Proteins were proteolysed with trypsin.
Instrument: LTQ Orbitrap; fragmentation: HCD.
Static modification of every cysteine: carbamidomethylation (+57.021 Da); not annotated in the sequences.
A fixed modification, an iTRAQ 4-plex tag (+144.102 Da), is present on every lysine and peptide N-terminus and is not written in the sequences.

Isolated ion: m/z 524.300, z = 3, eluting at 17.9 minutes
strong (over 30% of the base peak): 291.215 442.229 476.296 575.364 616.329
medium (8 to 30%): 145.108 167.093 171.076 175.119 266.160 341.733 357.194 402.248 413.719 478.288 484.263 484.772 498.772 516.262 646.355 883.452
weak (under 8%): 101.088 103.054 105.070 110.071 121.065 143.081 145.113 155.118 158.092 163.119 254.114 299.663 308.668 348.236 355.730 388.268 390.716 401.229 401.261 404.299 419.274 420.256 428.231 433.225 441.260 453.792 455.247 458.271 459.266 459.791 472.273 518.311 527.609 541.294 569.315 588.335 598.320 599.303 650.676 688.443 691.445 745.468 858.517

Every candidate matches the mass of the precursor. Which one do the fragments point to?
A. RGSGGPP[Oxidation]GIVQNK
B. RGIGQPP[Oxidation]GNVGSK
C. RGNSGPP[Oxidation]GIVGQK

Choice C, RGNSGPP[Oxidation]GIVGQK. Looking at matched b and y ions, we get 4 for A, 1 for B and 16 for C.

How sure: fairly high
Matched peaks:
| m/z | ion |
|---|---|
| 143.081 | internal P[Oxidation]G-CO |
| 145.108 | intact tag |
| 171.076 | internal P[Oxidation]G |
| 291.215 | y1+ |
| 299.663 | b5-H2O++ |
| 308.668 | b5++ |
| 357.194 | b6++ |
| 401.261 | y2-H2O+ |
| 402.248 | y2-NH3+ |
| 413.719 | b7++ |
| 419.274 | y2+ |
| 433.225 | b8-H2O++ |
| 442.229 | b8++ |
| 455.247 | b3-NH3+ |
| 459.266 | y3-NH3+ |
| 472.273 | b3+ |
| 476.296 | y3+ |
| 478.288 | y8++ |
| 498.772 | b9++ |
| 541.294 | b4-H2O+ |
| 575.364 | y4+ |
| 588.335 | a5+ |
| 598.320 | b5-H2O+ |
| 599.303 | b5-NH3+ |
| 616.329 | b5+ |
| 688.443 | y5+ |
| 745.468 | y6+ |
| 858.517 | y7+ |
| 883.452 | b8+ |